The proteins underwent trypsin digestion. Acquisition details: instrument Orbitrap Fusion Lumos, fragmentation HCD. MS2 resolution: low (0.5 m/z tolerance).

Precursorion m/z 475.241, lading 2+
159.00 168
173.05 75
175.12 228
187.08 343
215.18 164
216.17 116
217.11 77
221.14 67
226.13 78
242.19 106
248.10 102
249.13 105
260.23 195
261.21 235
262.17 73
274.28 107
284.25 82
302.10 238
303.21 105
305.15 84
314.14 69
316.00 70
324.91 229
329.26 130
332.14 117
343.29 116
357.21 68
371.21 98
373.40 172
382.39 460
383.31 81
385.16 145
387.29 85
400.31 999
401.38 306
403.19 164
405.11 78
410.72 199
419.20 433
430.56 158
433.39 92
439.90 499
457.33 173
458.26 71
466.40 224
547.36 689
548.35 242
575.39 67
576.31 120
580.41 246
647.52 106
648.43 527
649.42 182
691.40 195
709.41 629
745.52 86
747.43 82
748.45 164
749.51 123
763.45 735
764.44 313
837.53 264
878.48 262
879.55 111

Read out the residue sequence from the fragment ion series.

The precursor sits at m/z 475.241 with charge 2+, so the neutral mass is 948.467 Da.

y series | from C-terminus | start H2O + H+ (19.018):
y1 175.12: +156.10 = R
y2 303.21: +128.09 = K/Q
y3 400.31: +97.10 = P
y4 547.36: +147.05 = F
y5 648.43: +101.07 = T
y6 763.45: +115.02 = D
y7 878.48: +115.03 = D
Last y -> MH+ (whole peptide): 70.99 = A

b series, read from the N-terminus, beginning at a proton (1.007):
b? 187.08: +186.07 = perhaps W, or A + D, or E + G, or S + V (order unknown)
b? 302.10: +115.02 = D
b? 403.19: +101.09 = T

The peptide matched here is ADDTFPKR; its mass is calculated as 948.466 Da. The steps do not tell K from Q, so the letters chosen there are not shown by the ladders.

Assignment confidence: very high, 99%
Fragment annotation:
175.12 → y1
187.08 → b2
274.28 → y4++ or a3
302.10 → b3
303.21 → y2
324.91 → y5++
382.39 → y6++ or y3-H2O
385.16 → b4-H2O
400.31 → y3
401.38 → y3 iso1
403.19 → b4
439.90 → y7++
466.40 → prec-H2O++
547.36 → y4
548.35 → y4 iso1
648.43 → y5
649.42 → y5 iso1
747.43 → a7
763.45 → y6
764.44 → y6 iso1
878.48 → y7
879.55 → y7 iso1